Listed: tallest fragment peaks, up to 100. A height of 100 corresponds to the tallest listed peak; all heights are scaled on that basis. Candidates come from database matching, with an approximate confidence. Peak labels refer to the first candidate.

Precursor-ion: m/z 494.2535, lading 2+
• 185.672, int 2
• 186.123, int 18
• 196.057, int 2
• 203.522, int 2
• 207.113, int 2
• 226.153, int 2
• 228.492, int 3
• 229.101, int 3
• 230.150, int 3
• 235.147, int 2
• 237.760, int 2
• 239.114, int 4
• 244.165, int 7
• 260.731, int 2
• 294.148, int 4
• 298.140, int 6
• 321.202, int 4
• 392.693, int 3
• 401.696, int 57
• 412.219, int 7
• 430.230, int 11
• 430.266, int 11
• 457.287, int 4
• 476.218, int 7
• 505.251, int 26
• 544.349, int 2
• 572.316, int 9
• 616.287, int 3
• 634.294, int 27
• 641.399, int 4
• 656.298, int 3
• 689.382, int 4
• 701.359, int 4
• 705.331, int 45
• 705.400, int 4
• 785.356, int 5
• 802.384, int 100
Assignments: y4 = 505.251, y5 = 634.294, y6 = 705.331, y7 = 802.384, y7(2+) = 401.696, b2 = 186.123, y5-H2O = 616.287, y7-NH3 = 785.356, y7-H2O(2+) = 392.693, internal KP = 226.153, internal PAE = 298.140
Sequences that fit:
1. GKPAEGSWR (confident)
Mods: none
Monoisotopic mass: 986.4934 Da
Matched intensity: 72%
Backbone bonds with an ion: 4 of 8
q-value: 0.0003
Source protein: Probable phosphoketolase (CT1524, Q8KCA0)
Location: 298-306
Protein's organism: Chlorobaculum tepidum

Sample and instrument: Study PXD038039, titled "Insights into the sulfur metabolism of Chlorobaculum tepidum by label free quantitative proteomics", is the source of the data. Derived from Chlorobaculum tepidum TLS. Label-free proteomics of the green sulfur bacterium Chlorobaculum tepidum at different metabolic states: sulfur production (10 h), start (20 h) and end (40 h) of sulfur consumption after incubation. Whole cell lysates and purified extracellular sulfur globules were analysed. Experimental condition: material: whole cell lysate; time: 40 hours post incubation. Digestion protease: trypsin. The spectra were recorded with HCD fragmentation.